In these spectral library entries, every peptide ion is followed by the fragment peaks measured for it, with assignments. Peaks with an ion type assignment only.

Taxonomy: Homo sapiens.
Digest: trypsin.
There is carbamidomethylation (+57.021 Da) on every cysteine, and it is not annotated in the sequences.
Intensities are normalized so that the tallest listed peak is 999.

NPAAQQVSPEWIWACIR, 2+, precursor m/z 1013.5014
[283.138]=100 b3
[354.173]=83 b4
[448.229]=234 y3
[482.232]=264 b5
[519.277]=103 y4
[610.295]=614 b6
[691.357]=120 b7-H2O
[705.358]=74 y5
[709.361]=999 b7
[796.399]=478 b8
[818.434]=222 y6
[956.476]=93 y16 2+
[956.972]=140 y16 2+ 13C
[1004.490]=207 precursor-H2O 2+
[1004.521]=200 y7
[1230.604]=393 y9
[1303.640]=76 b12-H2O
[1317.652]=428 y10
[1416.724]=92 y11
Match probability: 99%

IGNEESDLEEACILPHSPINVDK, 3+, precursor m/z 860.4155
[262.138]=106 y2
[285.159]=96 b3
[397.170]=82 b4-NH3
[414.197]=307 b4
[430.153]=161 internal GNEE
[475.257]=117 y4
[503.769]=232 y9 2+
[525.232]=120 b5-H2O
[543.243]=327 b5
[630.268]=113 b6
[685.386]=196 y6
[854.397]=94 precursor-H2O 3+
[917.979]=151 y16 2+
[975.483]=375 y17 2+
[1006.524]=245 y9
[1019.004]=414 y18 2+
[1019.499]=999 y18 2+ 13C
[1083.515]=296 y19 2+
[1084.023]=432 y19 2+ 13C
[1119.616]=173 y10
[1148.035]=116 y20 2+
[1233.572]=335 y22 2+
Match probability: 99%